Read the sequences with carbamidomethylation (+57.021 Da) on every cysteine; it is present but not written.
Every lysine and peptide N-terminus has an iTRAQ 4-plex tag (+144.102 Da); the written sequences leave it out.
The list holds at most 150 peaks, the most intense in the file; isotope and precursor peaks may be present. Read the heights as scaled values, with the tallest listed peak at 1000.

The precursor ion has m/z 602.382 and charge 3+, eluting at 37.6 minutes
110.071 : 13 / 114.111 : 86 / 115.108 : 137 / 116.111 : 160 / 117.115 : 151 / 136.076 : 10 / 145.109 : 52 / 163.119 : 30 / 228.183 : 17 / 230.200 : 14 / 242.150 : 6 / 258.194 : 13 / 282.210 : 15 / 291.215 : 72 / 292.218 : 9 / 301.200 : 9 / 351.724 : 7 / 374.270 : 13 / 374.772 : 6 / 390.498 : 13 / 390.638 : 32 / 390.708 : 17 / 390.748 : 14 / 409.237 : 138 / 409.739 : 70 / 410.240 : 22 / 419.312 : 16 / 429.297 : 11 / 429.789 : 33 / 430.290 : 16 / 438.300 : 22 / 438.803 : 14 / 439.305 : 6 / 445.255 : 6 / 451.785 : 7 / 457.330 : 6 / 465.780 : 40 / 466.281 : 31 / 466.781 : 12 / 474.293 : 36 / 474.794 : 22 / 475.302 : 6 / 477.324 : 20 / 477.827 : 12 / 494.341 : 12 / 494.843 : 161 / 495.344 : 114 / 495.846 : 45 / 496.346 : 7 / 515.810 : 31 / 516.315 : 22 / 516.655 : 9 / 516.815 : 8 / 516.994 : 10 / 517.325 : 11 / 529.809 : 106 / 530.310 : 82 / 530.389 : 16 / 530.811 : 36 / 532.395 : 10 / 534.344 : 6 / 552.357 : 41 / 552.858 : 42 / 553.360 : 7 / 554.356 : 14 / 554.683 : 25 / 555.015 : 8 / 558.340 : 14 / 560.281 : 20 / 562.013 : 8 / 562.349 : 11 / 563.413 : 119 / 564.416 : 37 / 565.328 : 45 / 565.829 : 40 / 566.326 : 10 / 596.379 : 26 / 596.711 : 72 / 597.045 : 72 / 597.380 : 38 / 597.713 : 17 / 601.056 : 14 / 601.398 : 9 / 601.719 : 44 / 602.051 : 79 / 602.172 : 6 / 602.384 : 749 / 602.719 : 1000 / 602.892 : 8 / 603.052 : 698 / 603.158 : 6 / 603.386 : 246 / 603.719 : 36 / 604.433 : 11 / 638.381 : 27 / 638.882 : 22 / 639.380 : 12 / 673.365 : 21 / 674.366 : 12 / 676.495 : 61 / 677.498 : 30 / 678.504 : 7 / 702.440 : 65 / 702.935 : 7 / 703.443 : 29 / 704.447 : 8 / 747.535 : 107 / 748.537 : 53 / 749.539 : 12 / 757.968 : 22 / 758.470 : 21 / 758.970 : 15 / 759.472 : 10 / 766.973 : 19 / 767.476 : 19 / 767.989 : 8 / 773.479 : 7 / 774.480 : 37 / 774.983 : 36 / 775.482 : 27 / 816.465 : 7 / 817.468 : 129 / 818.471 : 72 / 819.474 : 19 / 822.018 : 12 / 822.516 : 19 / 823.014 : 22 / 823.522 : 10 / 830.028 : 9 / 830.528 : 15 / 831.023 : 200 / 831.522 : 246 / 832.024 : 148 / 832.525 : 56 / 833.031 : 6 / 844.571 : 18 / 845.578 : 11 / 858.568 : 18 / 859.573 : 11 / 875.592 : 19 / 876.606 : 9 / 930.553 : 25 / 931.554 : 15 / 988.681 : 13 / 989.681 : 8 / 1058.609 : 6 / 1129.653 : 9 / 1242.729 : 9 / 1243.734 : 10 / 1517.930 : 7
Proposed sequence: LKGDDLQAIKK
Match confidence: near certain
Modified residues: only the fixed ones
Formula: C70[13C]12H145N19[15N]4O21
Theoretical neutral mass: 1804.1269 Da
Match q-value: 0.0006
Source protein: Heterogeneous nuclear ribonucleoproteins C1/C2 (HNRNPC, P07910)
What each peak is: 602.719 [precursor+++ 13C], 602.384 [precursor+++], 603.052 [precursor+++ 13C2], 603.386 [precursor+++ 13C3], 494.843 [y6++], 116.111 [reporter ion], 117.115 [reporter ion], 409.237 [b5++], 115.108 [reporter ion], 817.468 [b5], 563.413 [y2], 495.344 [y6++ 13C], 747.535 [y4], 529.809 [b7++], 114.111 [reporter ion], 530.310 [b7++ 13C], 596.711 [precursor-NH3+++], 597.045 [precursor-NH3+++ 13C], 291.215 [y1], 818.471 [b5 13C], 409.739 [b5++ 13C], 702.440 [b4], 676.495 [y3], 748.537 [y4 13C], 145.109 [tag ion], 565.328 [b8++], 495.846 [y6++ 13C2], 552.858 [y7++ 13C], 552.357 [y7++], 465.780 [b6++], 565.829 [b8++ 13C], 597.380 [precursor-NH3+++ 13C2], 564.416 [y2 13C], 774.480 [y10++], 530.811 [b7++ 13C2], 774.983 [y10++ 13C], 429.789 [y5-NH3++], 466.281 [b6++ 13C], 677.498 [y3 13C], 703.443 [b4 13C], 775.482 [y10++ 13C2], 638.381 [y9++], 596.379 [precursor-H2O+++], 930.553 [b6], 410.240 [b5++ 13C2], 757.968 [b10++], 638.882 [y9++ 13C], 438.300 [y5++], 758.470 [b10++ 13C], 560.281 [internal-KGDD], 819.474 [b5 13C2], 875.592 [y5], 858.568 [y5-NH3], 597.713 [precursor-NH3+++ 13C3], 530.389 [b2], 430.290 [y5-NH3++ 13C], 931.554 [b6 13C], 758.970 [b10++ 13C2], 282.210 [y2++], 438.803 [y5++ 13C], 230.200 [a1], 258.194 [b1], 374.270 [y4++], 988.681 [y6], 639.380 [y9++ 13C2], 466.781 [b6++ 13C2], 749.539 [y4 13C2], 859.573 [y5-NH3 13C], 517.325 [y10+++ 13C2], 759.472 [b10++ 13C3], 566.326 [b8++ 13C2], 516.994 [y10+++ 13C], 1243.734 [b9 13C], 516.655 [y10+++], 1129.653 [b8], 292.218 [y1 13C], 1242.729 [b9], 989.681 [y6 13C], 704.447 [b4 13C2], 678.504 [y3 13C2], 553.360 [y7++ 13C2], 351.724 [b4++], 496.346 [y6++ 13C3], 1058.609 [b7], 242.150 [internal-LQ], 439.305 [y5++ 13C2], 374.772 [y4++ 13C], 457.330 [internal-AIK], 445.255 [internal-KGD]

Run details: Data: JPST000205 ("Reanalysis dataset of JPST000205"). This one is from Homo sapiens. Sample conditions: strain: HCT116; material: cells; health: colorectal cancer; itraq mix: metastatic clone (116, 117) vs non-metastatic parent clone (114, 115). Digested with trypsin. Analysis was carried out on LTQ Orbitrap Velos.